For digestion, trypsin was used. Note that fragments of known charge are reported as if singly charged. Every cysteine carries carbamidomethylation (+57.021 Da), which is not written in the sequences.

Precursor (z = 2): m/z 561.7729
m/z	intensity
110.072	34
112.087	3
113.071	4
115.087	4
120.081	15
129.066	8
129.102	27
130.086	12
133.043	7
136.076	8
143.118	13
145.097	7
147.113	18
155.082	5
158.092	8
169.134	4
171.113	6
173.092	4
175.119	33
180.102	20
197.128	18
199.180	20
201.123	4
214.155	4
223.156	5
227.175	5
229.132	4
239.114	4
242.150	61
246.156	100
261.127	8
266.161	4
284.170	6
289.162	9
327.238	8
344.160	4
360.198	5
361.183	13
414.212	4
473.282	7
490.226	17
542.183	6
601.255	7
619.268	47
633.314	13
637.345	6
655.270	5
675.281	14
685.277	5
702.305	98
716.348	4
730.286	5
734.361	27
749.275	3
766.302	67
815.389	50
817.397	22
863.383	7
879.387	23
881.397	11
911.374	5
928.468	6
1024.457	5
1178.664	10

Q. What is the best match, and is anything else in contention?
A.
#1 AGIM[Oxidation]TCLNAR | 99%

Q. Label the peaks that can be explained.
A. y2 at 246.156 | b3 at 242.150 | y1 at 175.119 | y6 at 734.361 | y7-CH4SO at 817.397 | y5 at 633.314 | y7 at 881.397 | b2 at 129.066 | y1-NH3 at 158.092 | y7-H2O at 863.383 | y4 at 473.282 | immonium C(cam) at 133.043 | y3 at 360.198 | y2-NH3 at 229.132 | y6-H2O at 716.348 | a3 at 214.155 | immonium R-NH3 at 112.087

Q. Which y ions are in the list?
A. y1, y2, y3, y4, y5, y6 and y7.

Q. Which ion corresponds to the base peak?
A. Peak m/z 246.156 -> y2: the last 2 residues (AR), charge 1+.

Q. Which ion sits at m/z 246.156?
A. It is y2 at m/z 246.156: the last 2 residues (AR), charge 1+.

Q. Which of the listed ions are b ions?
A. b2 and b3.